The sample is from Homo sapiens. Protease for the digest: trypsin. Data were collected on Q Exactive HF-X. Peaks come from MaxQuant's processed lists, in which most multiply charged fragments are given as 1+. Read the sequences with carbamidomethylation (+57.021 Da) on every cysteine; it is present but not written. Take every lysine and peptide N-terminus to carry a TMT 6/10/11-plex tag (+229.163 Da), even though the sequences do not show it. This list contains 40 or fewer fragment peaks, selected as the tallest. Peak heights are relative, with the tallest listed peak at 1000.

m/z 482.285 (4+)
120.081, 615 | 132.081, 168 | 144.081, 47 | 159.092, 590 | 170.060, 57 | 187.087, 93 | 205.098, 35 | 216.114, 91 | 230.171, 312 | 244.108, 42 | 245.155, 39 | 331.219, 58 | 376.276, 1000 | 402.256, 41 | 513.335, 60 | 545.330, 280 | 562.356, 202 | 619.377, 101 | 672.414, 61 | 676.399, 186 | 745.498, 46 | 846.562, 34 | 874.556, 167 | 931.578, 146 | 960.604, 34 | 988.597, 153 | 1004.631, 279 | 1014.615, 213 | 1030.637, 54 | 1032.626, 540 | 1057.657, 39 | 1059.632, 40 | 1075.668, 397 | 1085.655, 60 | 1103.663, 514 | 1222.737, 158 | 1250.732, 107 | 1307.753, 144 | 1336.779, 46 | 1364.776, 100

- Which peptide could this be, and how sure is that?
  TWKGTAFGGWK
Posterior probability: 0.99
Not ruled out: none in contention

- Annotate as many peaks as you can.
  imm. F 120.081
imm. W 159.092
internal FG 205.098
internal GW-28 216.114
whole tag 230.171
internal GW 244.108
b(1) 331.219
y(1) 376.276
y(2)-17 545.330
y(2) 562.356
y(3) 619.377
y(4) 676.399
a(3) 846.562
b(3) 874.556
b(4) 931.578
a(5) 1004.631
b(5)-18 1014.615
b(5) 1032.626
a(6) 1075.668
b(6)-18 1085.655
b(6) 1103.663
a(7) 1222.737
b(7) 1250.732
b(8) 1307.753
a(9) 1336.779
b(9) 1364.776

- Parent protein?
  Alcohol dehydrogenase class-3 (ADH5, P11766), residues 313 to 323.